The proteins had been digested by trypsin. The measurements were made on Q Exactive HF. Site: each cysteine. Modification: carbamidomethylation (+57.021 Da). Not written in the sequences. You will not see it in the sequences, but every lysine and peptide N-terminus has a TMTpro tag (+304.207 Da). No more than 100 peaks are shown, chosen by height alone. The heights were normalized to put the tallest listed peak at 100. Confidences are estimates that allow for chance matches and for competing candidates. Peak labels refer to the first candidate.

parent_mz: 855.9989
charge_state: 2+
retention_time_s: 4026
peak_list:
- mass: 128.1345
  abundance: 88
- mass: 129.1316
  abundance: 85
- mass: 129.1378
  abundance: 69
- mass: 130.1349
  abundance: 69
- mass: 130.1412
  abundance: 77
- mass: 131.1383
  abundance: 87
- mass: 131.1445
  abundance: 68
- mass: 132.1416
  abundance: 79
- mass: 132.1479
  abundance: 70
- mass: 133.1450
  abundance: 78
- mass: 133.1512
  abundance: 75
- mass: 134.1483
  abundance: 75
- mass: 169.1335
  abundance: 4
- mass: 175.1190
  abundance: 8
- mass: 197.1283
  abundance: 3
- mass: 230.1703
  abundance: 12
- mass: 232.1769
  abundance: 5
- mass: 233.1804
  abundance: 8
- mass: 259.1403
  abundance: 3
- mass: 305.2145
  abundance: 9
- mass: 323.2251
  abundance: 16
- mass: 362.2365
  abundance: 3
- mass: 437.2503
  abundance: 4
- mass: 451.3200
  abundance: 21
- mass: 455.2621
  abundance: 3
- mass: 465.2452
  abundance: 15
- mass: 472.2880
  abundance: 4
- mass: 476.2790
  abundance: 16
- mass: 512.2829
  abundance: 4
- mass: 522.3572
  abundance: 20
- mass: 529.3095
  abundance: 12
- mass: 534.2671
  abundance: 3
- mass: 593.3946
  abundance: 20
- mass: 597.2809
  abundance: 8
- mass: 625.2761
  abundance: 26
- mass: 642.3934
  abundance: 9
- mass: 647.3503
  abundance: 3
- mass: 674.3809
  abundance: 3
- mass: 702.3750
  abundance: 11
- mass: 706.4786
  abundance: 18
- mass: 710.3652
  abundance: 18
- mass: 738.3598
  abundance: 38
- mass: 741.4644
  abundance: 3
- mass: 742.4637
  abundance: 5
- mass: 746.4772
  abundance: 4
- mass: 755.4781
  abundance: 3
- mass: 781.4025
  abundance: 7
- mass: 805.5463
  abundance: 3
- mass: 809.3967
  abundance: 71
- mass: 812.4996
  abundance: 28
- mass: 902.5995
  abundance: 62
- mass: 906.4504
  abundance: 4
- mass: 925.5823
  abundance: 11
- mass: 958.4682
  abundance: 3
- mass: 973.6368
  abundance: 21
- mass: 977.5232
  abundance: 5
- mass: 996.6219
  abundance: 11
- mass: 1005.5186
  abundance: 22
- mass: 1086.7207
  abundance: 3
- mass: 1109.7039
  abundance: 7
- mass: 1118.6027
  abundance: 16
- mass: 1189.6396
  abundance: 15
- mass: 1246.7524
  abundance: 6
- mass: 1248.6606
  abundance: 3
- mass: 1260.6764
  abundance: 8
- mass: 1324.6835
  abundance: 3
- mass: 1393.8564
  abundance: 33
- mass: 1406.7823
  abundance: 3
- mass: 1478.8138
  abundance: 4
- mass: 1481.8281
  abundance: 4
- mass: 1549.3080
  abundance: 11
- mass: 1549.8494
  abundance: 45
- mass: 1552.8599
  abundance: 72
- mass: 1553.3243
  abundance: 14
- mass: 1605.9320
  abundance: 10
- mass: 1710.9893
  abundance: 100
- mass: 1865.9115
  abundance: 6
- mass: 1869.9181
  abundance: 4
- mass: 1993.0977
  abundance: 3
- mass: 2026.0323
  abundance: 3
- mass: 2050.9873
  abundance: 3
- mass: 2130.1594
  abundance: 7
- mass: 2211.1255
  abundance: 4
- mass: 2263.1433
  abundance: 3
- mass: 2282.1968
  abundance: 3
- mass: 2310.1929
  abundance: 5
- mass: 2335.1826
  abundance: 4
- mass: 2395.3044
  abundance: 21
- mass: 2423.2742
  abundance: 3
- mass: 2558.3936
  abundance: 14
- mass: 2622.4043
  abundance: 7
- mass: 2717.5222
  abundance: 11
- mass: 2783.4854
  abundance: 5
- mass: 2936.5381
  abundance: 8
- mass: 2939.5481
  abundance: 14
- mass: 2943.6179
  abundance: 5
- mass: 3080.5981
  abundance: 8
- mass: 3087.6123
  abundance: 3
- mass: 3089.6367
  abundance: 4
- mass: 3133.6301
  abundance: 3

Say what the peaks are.
128.1345 (reporter ion), 129.1316 (reporter ion), 129.1378 (reporter ion), 130.1349 (reporter ion), 130.1412 (reporter ion), 131.1383 (reporter ion), 131.1445 (reporter ion), 132.1416 (reporter ion), 132.1479 (reporter ion), 133.1450 (reporter ion), 133.1512 (reporter ion), 134.1483 (reporter ion), 305.2145 (whole tag), 437.2503 (a1), 451.3200 (y1), 465.2452 (b1), 522.3572 (y2), 593.3946 (y3), 597.2809 (a2), 625.2761 (b2), 706.4786 (y4), 710.3652 (a3), 738.3598 (b3), 781.4025 (a4), 805.5463 (y5), 809.3967 (b4), 902.5995 (y6), 906.4504 (b5), 973.6368 (y7), 977.5232 (a6), 1005.5186 (b6), 1086.7207 (y8), 1118.6027 (b7), 1189.6396 (b8), 1246.7524 (y9), 1260.6764 (b9), 1710.9893 (precursor)

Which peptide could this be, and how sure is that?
{"CCIAPVLAAK": "confident, 99%"}

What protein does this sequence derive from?
ES1 protein homolog, mitochondrial (P56571), residues 174 to 183; it is shared, with other genes numbering 1.

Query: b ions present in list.
b1, b2, b3, b4, b5, b6, b7, b8 and b9.

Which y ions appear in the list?
y1, y2, y3, y4, y5, y6, y7, y8 and y9.